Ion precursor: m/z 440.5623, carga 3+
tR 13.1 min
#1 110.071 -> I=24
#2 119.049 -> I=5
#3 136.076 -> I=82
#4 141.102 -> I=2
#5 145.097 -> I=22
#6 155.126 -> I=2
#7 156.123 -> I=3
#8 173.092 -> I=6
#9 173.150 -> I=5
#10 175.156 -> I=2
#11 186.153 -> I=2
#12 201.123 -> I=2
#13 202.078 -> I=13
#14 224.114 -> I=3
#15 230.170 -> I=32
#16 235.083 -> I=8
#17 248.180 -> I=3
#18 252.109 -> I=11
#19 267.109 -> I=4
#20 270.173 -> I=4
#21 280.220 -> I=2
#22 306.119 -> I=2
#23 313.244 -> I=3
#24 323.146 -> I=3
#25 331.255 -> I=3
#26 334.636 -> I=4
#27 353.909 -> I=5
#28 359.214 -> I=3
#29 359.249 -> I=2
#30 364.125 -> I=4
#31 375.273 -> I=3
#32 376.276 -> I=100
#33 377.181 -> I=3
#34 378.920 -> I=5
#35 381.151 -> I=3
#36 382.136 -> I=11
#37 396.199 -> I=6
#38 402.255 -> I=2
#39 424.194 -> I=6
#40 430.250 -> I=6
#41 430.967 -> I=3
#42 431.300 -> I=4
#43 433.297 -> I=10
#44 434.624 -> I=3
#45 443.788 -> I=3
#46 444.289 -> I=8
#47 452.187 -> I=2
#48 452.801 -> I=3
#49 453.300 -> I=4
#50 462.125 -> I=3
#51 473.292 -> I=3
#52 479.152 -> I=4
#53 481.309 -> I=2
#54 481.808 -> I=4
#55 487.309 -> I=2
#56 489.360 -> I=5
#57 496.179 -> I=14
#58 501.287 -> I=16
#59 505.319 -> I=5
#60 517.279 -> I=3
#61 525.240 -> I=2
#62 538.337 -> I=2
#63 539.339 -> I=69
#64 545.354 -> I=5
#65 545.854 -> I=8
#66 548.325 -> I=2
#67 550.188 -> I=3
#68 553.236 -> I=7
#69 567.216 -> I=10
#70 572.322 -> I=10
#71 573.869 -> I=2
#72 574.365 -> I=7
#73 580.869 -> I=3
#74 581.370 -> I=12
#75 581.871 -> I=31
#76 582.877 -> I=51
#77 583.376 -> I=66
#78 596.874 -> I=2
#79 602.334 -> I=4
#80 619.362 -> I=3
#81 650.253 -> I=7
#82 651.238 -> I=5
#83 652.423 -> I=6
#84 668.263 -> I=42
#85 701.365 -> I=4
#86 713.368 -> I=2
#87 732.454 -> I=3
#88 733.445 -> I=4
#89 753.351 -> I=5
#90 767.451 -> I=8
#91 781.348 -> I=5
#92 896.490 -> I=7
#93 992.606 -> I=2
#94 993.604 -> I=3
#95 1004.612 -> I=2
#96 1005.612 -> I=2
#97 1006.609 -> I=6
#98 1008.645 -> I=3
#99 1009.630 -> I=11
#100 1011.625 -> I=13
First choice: TANHEDIYK[TMT6plex]
Conf.: 99%
Alternative assignments: none
Modifications: a TMT 6/10/11-plex tag on K9; Formula: C55[13C]4H91N14[15N]O19; Error: -5.3 ppm; Bond coverage: 7 of 8; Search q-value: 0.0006; Measured neutral mass: 1318.665 Da; Order not fixed by the main ion series: T1-A2
What each peak is: 376.276 = y1, 136.076 = imm Y, 539.339 = y2, 668.263 = b6, 230.170 = tag ion, 110.071 = imm H, 145.097 = a2, 496.179 = internal NHED, 252.109 = internal NH, 382.136 = internal HED, 767.451 = y4, 896.490 = y5, 553.236 = b5, 650.253 = b6-H2O, 173.092 = b2, 424.194 = b4, 396.199 = a4, 652.423 = y3, 781.348 = b7, 651.238 = b6-NH3, 753.351 = a7, 364.125 = internal HED-H2O, 334.636 = b6(2+), 270.173 = y2(2+), 267.109 = internal HE, 323.146 = internal ANH, 224.114 = internal NH-CO, 517.279 = y6(2+), 381.151 = internal NHE, 452.187 = internal ANHE, 359.249 = y1-NH3, 525.240 = a5

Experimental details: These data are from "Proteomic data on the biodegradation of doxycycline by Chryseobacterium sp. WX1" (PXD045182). Origin (species): Chryseobacterium sp. P567. Recorded for this sample: strain: WX1; material: cells; time: 24 h; medium: doxycycline degradation medium. Protein digestion was performed with trypsin. Instrument: Orbitrap Exploris 480; fragmentation: HCD.